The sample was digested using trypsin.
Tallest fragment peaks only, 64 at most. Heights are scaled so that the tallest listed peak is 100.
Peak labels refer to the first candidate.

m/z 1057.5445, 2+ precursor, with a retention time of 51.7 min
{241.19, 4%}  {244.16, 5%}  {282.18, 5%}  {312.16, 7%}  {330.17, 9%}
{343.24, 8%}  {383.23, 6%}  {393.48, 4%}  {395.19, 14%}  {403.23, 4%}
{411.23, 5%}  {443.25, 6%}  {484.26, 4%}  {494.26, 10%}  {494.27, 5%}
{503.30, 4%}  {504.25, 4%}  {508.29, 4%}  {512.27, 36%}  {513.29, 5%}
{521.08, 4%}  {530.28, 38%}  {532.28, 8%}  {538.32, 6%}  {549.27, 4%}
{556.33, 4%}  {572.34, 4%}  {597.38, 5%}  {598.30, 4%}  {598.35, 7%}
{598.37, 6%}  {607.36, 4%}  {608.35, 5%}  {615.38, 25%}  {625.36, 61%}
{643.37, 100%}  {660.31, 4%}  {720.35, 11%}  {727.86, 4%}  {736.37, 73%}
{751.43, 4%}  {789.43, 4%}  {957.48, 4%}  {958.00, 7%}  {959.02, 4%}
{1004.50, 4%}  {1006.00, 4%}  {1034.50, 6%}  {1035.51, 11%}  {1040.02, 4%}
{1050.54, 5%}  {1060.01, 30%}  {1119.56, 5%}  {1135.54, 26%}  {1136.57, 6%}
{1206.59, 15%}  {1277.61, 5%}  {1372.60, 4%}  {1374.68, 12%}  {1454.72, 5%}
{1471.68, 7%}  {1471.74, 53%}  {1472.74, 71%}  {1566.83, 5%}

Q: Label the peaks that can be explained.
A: 383.23 -> b4-H2O | 443.25 -> int. LSEL | 512.27 -> b5-H2O | 530.28 -> b5 | 625.36 -> b6-H2O | 643.37 -> b6 | 720.35 -> y6 | 727.86 -> y15-NH3^2+ | 736.37 -> y15^2+ | 957.48 -> y19^2+ | 1034.50 -> y10 | 1135.54 -> y11 | 1206.59 -> y12 | 1277.61 -> y13 | 1374.68 -> y14 | 1454.72 -> y15-NH3 | 1471.74 -> y15 | 1472.74 -> y15 iso1 | 1566.83 -> b17

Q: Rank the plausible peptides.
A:
1. TVLSELPPAATGSGLATNVC(+57.02)R - 0.99

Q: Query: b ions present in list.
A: b5, b6 and b17.